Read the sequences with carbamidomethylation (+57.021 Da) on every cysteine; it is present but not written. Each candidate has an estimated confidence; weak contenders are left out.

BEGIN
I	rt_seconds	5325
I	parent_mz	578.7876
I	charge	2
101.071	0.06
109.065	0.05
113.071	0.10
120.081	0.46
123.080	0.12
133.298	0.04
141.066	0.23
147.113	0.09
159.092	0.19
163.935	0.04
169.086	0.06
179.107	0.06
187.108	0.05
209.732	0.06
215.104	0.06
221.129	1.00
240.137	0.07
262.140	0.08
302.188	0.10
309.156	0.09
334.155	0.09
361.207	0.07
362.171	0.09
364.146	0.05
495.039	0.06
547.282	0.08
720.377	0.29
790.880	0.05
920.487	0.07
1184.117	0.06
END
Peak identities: 221.129 (a(2)), 120.081 (imm(F)), 159.092 (imm(W)), 334.155 (int. FW), 147.113 (y(1)), 362.171 (int. FDV), 262.140 (y(2)), 547.282 (y(4)), 361.207 (y(3)), 215.104 (int. DV), 187.108 (int. DV-CO), 364.146 (b(3))
Proposed peptide: TFDVFWVDK
Probability correct: 0.99
Close rivals: none in contention
Elemental formula: C57H77N11O15
Calculated monoisotopic mass: 1155.5601 Da
Error: +0.5 ppm
Intensity explained: 58%
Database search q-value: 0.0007
Source protein: Uncharacterized protein (PTTT1_LOCUS40658, A0A8J9TC47)
Position in protein: 51-59
Observed mass: 1155.561 Da
Residues the ladder does not order: T1-D3, V4-F5

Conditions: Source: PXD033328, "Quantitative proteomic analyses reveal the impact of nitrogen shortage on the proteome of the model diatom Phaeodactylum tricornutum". Biological source: Phaeodactylum tricornutum. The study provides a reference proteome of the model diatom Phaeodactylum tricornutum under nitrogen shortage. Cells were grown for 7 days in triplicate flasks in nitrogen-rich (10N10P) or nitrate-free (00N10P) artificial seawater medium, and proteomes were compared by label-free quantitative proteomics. 20 µg protein stacked in NuPAGE gel, in-gel trypsin digestion, tip-based strong cation exchange into 4 fractions, C18 desalting; nanoLC (Reprosil C18, 140 min gradient) on Q Exactive HF, data-dependent MS/MS. Sample details: strain: Pt1 CCMP2561; material: cells; time: 7 days. Protease: trypsin. The spectra come from Q Exactive HF, and fragmentation was by HCD.